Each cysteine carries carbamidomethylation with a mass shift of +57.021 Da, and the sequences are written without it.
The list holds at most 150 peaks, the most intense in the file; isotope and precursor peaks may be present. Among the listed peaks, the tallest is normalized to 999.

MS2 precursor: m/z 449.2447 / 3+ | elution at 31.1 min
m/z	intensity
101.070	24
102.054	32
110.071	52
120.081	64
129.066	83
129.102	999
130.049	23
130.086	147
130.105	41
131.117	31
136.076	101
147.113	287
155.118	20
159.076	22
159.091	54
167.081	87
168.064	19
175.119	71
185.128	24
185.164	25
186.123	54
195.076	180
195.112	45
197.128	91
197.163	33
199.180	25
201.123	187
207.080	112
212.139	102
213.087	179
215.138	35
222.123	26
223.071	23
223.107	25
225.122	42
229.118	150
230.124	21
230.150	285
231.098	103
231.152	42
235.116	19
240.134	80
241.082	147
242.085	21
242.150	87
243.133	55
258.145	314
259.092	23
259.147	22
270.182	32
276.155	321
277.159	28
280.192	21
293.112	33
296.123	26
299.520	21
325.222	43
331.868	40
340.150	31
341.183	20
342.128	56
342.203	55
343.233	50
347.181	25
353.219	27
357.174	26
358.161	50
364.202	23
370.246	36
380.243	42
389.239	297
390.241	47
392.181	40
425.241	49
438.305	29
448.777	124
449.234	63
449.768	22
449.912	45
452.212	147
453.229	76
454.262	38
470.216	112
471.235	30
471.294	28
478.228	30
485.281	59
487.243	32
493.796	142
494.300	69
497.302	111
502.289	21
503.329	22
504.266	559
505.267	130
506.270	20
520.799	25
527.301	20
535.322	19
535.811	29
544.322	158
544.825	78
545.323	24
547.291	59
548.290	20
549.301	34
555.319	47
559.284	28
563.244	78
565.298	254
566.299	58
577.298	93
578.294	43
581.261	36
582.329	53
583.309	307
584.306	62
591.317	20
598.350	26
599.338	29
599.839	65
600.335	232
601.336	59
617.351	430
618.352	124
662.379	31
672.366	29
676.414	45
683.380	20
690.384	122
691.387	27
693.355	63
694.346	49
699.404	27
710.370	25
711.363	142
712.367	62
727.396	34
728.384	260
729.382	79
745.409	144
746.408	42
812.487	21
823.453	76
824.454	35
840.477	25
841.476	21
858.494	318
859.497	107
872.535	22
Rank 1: EETKLQLDIEK - 99%
Elemental formula: C58H100N14O22
Theoretical neutral mass: 1344.7137 Da
Error: -1.0 ppm
Explained intensity: 62%
Order taken from the database: none
Assignments: 101.070 is immonium Q, 102.054 is a1, 129.102 is y1-H2O, 130.086 is y1-NH3, 130.105 is y1-H2O iso1, 147.113 is y1, 201.123 is int(LD-CO), 212.139 is int(TK-H2O), 215.138 is int(IE-CO), 225.122 is int(IE-H2O), 229.118 is int(LD), 230.124 is int(LD) iso1, 230.150 is int(TK), 231.098 is a2, 231.152 is int(TK) iso1, 241.082 is b2-H2O, 242.085 is b2-H2O iso1, 242.150 is int(LQ), 243.133 is int(IE), 258.145 is y2-H2O, 259.092 is b2, 259.147 is y2-H2O iso1, 276.155 is y2, 277.159 is y2 iso1, 325.222 is int(TKL-H2O), 340.150 is int(DIE-H2O), 342.128 is b3-H2O, 342.203 is int(LDI), 343.233 is int(TKL), 357.174 is int(QLD), 358.161 is int(DIE), 364.202 is y6-H2O²⁺, 370.246 is int(KLQ), 389.239 is y3, 390.241 is y3 iso1, 471.294 is int(TKLQ), 485.281 is y8-NH3²⁺, 487.243 is y4-NH3, 493.796 is y8²⁺, 494.300 is y8²⁺ iso1, 504.266 is y4, 505.267 is y4 iso1, 506.270 is y4 iso2, 535.811 is y9-NH3²⁺, 544.322 is y9²⁺, 544.825 is y9²⁺ iso1, 545.323 is y9²⁺ iso2, 583.309 is b5-H2O, 599.338 is y5-H2O, 599.839 is y10-H2O²⁺, 617.351 is y5, 618.352 is y5 iso1, 711.363 is b6-H2O, 712.367 is b6-H2O iso1, 727.396 is y6-H2O, 728.384 is y6-NH3, 729.382 is y6-NH3 iso1, 745.409 is y6, 746.408 is y6 iso1, 840.477 is y7-H2O, 841.476 is y7-H2O iso1, 858.494 is y7, 859.497 is y7 iso1

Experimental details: Conditions of this sample: run type: standard. Tandem mass spectra were obtained by HCD. Origin: chemical peptide synthesis.